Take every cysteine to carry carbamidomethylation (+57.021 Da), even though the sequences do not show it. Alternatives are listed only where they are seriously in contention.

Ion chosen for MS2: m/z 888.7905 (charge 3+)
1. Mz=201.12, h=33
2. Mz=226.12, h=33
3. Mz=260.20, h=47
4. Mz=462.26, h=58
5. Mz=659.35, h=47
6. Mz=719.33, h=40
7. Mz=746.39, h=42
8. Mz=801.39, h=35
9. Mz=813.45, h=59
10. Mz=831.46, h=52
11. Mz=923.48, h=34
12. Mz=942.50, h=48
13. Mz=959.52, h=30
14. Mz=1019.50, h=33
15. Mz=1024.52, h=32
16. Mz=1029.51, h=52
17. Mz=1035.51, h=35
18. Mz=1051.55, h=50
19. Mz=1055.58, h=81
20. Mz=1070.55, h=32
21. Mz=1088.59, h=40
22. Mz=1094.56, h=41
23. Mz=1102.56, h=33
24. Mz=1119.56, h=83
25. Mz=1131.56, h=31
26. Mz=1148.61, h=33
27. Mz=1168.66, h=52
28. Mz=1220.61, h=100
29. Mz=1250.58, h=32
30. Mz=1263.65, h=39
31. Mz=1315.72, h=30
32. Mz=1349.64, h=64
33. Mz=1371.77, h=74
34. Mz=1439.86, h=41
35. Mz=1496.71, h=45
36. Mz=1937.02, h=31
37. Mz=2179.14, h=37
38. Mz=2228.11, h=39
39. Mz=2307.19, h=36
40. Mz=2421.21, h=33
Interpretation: DKLSQQILELFETCQQQISDLK (secure)
Modifications: only the fixed ones; Monoisotopic mass: 2663.3476 Da; Backbone bonds with an ion: 10 of 21; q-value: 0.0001; Protein match: Poly(A) RNA polymerase GLD2 (TENT2, Q6PIY7); Position in protein: 154-175; Organism: Homo sapiens
Peak assignments: 260.20 y2 +LK, 462.26 y4 +SD, 831.46 y7 +QQI, 959.52 y8 +Q, 1119.56 y9 +C, 1220.61 y10 +T, 1349.64 y11 +E, 1496.71 y12 +F, 813.45 b7, 1055.58 b9 +LE, 1168.66 b10 +L, 1315.72 b11 +F, 942.50 y8-NH3, 1102.56 y18-NH3²⁺, 226.12 b2-H2O, 201.12 internal-LS

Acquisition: Material from Homo sapiens was analysed. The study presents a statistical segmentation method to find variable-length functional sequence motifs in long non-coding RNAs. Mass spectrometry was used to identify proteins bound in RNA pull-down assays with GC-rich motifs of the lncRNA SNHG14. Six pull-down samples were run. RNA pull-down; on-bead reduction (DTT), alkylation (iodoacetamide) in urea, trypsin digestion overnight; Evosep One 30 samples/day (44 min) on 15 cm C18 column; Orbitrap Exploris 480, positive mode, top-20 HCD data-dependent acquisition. Peptides were generated by digestion with trypsin. Run on Orbitrap Exploris 480. Note that fragments of known charge are reported as if singly charged.